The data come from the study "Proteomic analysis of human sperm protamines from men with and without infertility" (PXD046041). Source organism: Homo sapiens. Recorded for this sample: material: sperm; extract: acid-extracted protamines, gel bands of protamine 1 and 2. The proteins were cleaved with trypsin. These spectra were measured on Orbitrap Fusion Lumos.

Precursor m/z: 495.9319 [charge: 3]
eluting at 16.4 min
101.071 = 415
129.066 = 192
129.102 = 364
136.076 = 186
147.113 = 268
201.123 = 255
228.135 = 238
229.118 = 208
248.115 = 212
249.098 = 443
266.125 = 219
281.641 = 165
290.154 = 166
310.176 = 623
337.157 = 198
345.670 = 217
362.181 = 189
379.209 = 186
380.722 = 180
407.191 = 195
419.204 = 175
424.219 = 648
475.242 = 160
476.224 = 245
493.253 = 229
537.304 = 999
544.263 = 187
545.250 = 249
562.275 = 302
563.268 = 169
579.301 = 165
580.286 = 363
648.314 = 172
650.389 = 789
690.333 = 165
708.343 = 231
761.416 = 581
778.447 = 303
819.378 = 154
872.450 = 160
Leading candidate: QHLGGSQQLLNYK (confidence 99%)
Modifications: none | Precursor error: +0.2 ppm | Explained intensity: 80% | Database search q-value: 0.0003 | Species: Homo sapiens | Observed mass: 1484.774 Da | Order taken from the database: Q1-H2
Ion assignments:
101.071 → a1
129.102 → y1-H2O
136.076 → Imm-Y
147.113 → y1
228.135 → internal LN
248.115 → b2-H2O
249.098 → b2-NH3
266.125 → b2
281.641 → b6-H2O²⁺
310.176 → y2
345.670 → b7-H2O²⁺
362.181 → b3-NH3
379.209 → b3
407.191 → y3-NH3
419.204 → b4-NH3
424.219 → y3
475.242 → b9²⁺
476.224 → b5-NH3
493.253 → b5
537.304 → y4
562.275 → b6-H2O
580.286 → b6
650.389 → y5
690.333 → b7-H2O
708.343 → b7
761.416 → y6-NH3
778.447 → y6
819.378 → b8-NH3